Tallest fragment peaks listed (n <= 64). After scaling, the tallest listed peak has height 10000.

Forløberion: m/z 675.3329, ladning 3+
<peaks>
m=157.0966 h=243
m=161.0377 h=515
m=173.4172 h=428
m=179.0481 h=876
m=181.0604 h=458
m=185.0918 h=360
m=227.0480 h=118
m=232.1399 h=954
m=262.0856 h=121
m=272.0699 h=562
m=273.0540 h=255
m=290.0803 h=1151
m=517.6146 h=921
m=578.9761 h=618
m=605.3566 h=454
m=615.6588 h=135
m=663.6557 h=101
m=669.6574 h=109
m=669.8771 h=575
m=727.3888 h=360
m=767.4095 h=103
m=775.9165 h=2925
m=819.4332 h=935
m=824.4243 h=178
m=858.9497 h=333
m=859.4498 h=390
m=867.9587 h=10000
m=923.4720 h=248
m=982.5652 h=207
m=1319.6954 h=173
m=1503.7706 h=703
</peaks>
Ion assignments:
157.0966  PS-CO internal
185.0918  PS internal
232.1399  y2
262.0856  a2
272.0699  b2-H2O
273.0540  b2-NH3
290.0803  b2
578.9761  y16^3
605.3566  y11^2
669.6574  precursor-NH3^3
669.8771  y12^2
727.3888  y13^2
767.4095  y14-NH3^2
775.9165  y14^2
819.4332  y15^2
858.9497  y16-H2O^2
859.4498  y16-NH3^2
867.9587  y16^2
923.4720  y17-NH3^2
982.5652  y9
Suggested sequence: C[Carboxymethyl]QPSPDEARPLQALLDGR
Reliability: fairly high
Formula: C84H138N26O30S
Mass error: -1.2 ppm
Share of listed intensity explained: 82%
Backbone bonds with an ion: 8 of 17
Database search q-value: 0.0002
From protein: Insulin-like growth factor-binding protein 3 (IGFBP3, P17936)
Residues: 94-111
Organism: Homo sapiens

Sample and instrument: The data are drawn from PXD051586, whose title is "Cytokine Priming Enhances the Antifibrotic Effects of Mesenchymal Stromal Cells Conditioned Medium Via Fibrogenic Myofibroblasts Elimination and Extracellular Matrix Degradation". Material from Homo sapiens was analysed. Sample conditions: strain: adipose-derived mesenchymal stromal cells; material: conditioned medium; treatment: none (resting); extract: proteins retained on 3 kDa filter. Digestion: trypsin. Acquisition was done on Orbitrap Fusion.